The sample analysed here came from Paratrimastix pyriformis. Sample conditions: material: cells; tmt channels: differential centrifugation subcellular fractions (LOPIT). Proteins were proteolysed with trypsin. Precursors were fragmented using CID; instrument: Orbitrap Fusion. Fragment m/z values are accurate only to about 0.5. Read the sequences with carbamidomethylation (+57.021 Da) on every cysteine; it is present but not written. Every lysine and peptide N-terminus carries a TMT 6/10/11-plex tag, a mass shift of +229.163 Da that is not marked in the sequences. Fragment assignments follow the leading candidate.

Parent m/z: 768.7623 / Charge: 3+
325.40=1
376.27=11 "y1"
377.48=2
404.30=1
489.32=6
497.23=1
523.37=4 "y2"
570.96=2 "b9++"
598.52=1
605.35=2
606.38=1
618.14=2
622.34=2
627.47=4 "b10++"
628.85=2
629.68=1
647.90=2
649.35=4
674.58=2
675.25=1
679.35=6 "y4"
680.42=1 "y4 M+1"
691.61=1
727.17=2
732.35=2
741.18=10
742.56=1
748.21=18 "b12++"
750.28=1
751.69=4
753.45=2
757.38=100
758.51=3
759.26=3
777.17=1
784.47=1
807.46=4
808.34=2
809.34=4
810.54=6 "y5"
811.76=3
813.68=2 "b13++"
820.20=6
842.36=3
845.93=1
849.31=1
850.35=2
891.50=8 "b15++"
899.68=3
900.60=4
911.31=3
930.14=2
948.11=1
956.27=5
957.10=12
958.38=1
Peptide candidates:
1. SPEVAALQDIQIMGVM(+15.99)K (90%)
Monoisotopic mass: 2303.2635 Da; Backbone bonds with an ion: 6 of 16; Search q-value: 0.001